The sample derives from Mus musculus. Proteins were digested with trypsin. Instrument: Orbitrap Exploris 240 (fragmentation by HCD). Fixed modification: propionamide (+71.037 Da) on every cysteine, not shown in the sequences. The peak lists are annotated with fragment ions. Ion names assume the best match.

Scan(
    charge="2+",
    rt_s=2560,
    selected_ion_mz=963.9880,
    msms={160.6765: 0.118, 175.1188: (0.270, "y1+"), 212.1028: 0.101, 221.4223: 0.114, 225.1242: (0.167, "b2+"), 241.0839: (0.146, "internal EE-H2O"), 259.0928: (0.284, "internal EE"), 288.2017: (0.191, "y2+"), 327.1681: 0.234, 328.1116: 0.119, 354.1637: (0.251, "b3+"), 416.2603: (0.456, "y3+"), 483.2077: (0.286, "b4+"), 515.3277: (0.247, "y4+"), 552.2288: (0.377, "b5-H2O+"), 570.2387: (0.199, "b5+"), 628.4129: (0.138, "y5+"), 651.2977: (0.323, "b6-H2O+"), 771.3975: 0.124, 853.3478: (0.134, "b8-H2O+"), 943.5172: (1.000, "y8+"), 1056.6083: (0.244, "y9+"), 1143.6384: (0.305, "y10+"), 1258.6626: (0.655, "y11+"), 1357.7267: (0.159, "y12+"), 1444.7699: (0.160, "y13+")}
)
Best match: (pyro)-QLEESVDSLGEELVQLR
Probability: 99%
PTMs: cyclisation to pyroglutamate on the N-terminus | Share of listed intensity explained: 88% | Bond coverage: 13 of 16 | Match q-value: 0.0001 | From protein: Kinesin-1 heavy chain (Kif5b, Q61768) | Protein positions: 659-675 | Organism: Mus musculus | Order taken from the database: Q1-L2, G10-E12